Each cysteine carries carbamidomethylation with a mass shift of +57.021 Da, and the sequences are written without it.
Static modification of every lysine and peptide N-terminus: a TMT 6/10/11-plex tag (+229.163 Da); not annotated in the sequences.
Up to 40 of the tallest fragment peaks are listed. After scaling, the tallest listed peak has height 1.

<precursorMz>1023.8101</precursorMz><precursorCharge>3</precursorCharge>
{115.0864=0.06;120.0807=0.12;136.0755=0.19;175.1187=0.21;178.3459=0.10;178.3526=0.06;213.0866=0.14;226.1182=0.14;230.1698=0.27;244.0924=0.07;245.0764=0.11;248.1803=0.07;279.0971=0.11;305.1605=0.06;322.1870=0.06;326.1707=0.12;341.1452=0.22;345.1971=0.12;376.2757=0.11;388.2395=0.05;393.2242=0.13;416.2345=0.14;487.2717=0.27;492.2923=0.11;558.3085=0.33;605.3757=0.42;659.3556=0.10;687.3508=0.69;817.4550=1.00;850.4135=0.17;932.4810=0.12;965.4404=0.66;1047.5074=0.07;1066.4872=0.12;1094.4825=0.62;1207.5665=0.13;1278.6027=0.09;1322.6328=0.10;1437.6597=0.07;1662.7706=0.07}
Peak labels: y1 +R (175.12); y2 +F (322.19); y3 +A (393.22); y4 +V (492.29); y5 +I (605.38); y7 +PD (817.46); y8 +D (932.48); y9 +D (1047.51); y11 +FQ (1322.63); y12 +D (1437.66); y14 +PQ (1662.77); b1 +D (345.20); b2 +A (416.23); b3 +A (487.27); b4 +A (558.31); b5 +E (687.35); b6 +Y (850.41); b7 +D (965.44); b8 +E (1094.48); b9 +L (1207.57); b10 +A (1278.60); y2-NH3 (305.16); a2 (388.24); a5 (659.36); a8 (1066.49); DP internal (213.09); PQ internal (226.12); QD internal (244.09); DE internal (245.08); YD internal (279.10); PDI internal (326.17); PQD internal (341.15); immonium F (120.08); immonium Y (136.08); tag ion (230.17)
Proposed peptide: DAAAEYDELAEPQDFQDDPDIVAFR (0.99)
Formula: C132[13C]4H198N31[15N]O49 | Cleavages seen: 21 of 24 | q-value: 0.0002 | From protein: Dynactin subunit 4 (Dctn4, Q8CBY8) | Species: Mus musculus

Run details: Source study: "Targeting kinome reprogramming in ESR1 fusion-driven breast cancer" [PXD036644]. Species in the dataset: Homo sapiens and Mus musculus. The sample: material: patient-derived xenograft tumor; clinical group: ER-positive breast cancer; fraction: 04. The proteins were cleaved with trypsin. Instrument = LTQ Orbitrap; fragmentation = HCD.